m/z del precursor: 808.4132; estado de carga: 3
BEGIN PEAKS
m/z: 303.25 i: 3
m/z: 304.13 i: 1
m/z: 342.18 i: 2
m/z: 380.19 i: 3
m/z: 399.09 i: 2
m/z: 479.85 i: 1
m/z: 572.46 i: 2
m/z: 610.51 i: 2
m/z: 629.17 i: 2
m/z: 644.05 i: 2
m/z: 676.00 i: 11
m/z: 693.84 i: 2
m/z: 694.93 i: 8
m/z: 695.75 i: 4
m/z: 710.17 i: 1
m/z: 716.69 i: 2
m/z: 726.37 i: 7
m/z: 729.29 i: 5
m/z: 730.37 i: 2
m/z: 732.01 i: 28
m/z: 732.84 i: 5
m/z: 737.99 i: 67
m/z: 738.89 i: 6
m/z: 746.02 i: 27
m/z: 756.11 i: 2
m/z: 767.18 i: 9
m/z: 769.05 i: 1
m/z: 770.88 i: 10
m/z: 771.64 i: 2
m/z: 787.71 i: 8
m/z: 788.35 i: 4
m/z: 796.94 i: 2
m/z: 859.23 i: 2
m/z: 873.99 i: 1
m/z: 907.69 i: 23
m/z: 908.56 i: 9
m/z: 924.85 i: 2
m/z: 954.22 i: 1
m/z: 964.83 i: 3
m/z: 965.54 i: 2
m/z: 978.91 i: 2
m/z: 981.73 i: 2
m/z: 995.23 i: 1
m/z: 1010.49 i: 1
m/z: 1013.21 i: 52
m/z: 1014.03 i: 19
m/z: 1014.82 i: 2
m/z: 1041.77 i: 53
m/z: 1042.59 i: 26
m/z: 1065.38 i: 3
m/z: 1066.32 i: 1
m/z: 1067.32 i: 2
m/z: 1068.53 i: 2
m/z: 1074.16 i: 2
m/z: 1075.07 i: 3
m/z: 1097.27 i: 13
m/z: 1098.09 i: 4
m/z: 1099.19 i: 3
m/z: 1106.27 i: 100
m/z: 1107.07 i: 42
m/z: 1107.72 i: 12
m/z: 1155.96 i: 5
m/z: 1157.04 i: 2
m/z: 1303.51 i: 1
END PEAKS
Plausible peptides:
* IVEGPNPLM[Oxidation]AELGAGGPATDVDKR (confidence 0.99)
Elemental formula: C103H171N29O36S
Monoisotopic mass: 2422.2162 Da
Precursor mass error: +0.6 ppm
Intensity explained: 56%
Backbone bonds with an ion: 8 of 23
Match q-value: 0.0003
Precursor neutral mass: 2422.218 Da
Order not shown by the fragments: P7-E11, L12-D22, K23-R24
Explained peaks: 303.25 = y2 | 399.09 = b4 | 629.17 = y13²⁺ | 676.00 = y20³⁺ | 694.93 = y21³⁺ | 737.99 = y22³⁺ | 770.88 = y23³⁺ | 907.69 = y18²⁺ | 964.83 = y19²⁺ | 1013.21 = y20²⁺ | 1041.77 = y21²⁺ | 1097.27 = y22-H2O²⁺ | 1106.27 = y22²⁺ | 1155.96 = y23²⁺

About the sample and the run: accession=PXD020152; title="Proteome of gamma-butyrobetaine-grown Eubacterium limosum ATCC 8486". The sample under study is from Eubacterium limosum. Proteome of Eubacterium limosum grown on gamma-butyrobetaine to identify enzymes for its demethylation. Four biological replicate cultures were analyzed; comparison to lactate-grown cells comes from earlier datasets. Experimental condition: strain: ATCC 8486; genome: CP019962.1; material: cells; treatment: gamma-butyrobetaine as growth substrate; dose: 50 mM; medium: defined anaerobic low salt medium. Proteins were subjected to digestion with trypsin. The mass spectrometer used for acquisition was Orbitrap Fusion. Low-resolution MS/MS; allow 0.5 m/z on fragment masses.